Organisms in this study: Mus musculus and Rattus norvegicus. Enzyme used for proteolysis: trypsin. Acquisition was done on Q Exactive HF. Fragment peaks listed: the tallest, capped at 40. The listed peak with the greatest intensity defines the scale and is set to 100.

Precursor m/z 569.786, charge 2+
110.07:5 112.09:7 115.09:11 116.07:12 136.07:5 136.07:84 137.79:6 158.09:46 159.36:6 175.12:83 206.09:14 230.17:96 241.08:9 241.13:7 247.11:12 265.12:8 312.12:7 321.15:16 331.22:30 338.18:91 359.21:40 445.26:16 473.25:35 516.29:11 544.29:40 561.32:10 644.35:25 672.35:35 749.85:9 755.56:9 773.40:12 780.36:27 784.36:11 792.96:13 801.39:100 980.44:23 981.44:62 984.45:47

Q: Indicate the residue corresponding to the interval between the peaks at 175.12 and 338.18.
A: The peaks are 163.06 apart, matching tyrosine (Y) with residue mass 163.06.

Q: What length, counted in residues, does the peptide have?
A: A total of 7 residues.

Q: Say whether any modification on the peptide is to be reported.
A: Yes, it bears a TMT 6/10/11-plex tag on the N-terminus.

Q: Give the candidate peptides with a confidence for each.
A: [TMT6plex]-ENAQEYR, 99%

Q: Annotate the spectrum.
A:
| m/z | ion |
|---|---|
| 112.09 | imm. R-NH3 |
| 136.07 | imm. Y |
| 158.09 | y1-NH3 |
| 175.12 | y1 |
| 230.17 | intact tag |
| 321.15 | y2-NH3 |
| 331.22 | a1 |
| 338.18 | y2 |
| 359.21 | b1 |
| 445.26 | a2 |
| 473.25 | b2 |
| 516.29 | a3 |
| 544.29 | b3 |
| 644.35 | a4 |
| 672.35 | b4 |
| 773.40 | a5 |
| 780.36 | y6 |
| 784.36 | b5-NH3 |
| 801.39 | b5 |

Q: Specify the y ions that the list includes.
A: y1, y2 and y6.

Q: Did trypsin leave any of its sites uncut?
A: No, none.